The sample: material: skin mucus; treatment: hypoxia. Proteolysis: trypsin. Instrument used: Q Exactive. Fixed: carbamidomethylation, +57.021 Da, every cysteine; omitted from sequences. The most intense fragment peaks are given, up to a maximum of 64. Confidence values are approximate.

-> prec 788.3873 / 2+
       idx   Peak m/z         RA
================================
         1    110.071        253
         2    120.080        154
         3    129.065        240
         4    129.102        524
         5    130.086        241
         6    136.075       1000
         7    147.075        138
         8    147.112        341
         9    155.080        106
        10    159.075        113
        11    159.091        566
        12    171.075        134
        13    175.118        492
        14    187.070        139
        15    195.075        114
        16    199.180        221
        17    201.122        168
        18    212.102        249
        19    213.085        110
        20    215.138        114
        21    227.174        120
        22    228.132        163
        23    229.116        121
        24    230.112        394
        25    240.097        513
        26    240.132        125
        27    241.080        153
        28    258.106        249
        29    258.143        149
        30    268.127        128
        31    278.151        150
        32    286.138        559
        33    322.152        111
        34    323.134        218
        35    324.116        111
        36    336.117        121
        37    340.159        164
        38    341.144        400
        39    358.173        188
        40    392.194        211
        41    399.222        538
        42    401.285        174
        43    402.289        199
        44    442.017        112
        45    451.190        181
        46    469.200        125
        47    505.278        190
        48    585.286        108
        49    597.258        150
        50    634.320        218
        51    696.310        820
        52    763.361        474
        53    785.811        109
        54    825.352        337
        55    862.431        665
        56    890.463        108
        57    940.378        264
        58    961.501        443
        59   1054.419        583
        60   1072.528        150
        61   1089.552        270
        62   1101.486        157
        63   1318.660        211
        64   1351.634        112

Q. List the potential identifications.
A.
#1 EQTQQVVEELNMK (99%)

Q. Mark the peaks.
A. y7 at 862.431, y1-18 at 129.102, b2-18 at 240.097, y6 at 763.361, y8 at 961.501, b3-18 at 341.144, a2 at 230.112, y1 at 147.112, y9 at 1089.552, b2 at 258.106, y1-17 at 130.086, y5 at 634.320, y11 at 1318.660, y3 at 392.194, y4 at 505.278, int. QTQ at 358.173, int. QTQ-18 at 340.159, b2-17 at 241.080, y9-17 at 1072.528, b5-18 at 597.258, y2 at 278.151, b4-18 at 469.200